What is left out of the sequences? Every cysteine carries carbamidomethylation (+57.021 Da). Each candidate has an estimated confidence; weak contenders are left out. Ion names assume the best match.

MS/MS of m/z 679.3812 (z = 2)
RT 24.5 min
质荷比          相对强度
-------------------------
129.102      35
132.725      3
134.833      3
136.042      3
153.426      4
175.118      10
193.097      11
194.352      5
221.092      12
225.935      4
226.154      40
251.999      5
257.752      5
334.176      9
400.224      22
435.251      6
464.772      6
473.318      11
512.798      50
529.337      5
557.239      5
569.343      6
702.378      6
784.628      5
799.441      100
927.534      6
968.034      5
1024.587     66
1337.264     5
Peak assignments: 175.12 -> y1 +R, 473.32 -> y4 +KIG, 799.44 -> y8, 400.22 -> y8++, 927.53 -> y9 +K, 1024.59 -> y10 +P, 512.80 -> y10++, 569.34 -> y11++ +I, 221.09 -> b2 +GY, 334.18 -> b3 +I, 193.10 -> a2, 226.15 -> int PK
Best match: GYIPKPGGDKIGR (very strong, 99%)
Error: -2.6 ppm; Bond coverage: 6 of 12; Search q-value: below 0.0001; Source protein: UDP-N-acetylglucosamine 1-carboxyvinyltransferase (murA, A5FNP8); Position in protein: 113-125; Protein's organism: Flavobacterium johnsoniae; Order not fixed by the main ion series: G1-Y2, P6-D9, K10-G12

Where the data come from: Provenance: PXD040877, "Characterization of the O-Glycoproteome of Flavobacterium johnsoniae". Organism: Flavobacterium johnsoniae UW101. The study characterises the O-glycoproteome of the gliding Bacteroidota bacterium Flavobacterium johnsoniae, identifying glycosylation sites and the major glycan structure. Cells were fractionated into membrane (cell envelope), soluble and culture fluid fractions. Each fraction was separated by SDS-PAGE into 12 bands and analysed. Sample details: strain: UW101; extract: SDS-PAGE gel bands, trypsin digest. Proteolysis: trypsin. Note that the instrument was Orbitrap Fusion Lumos.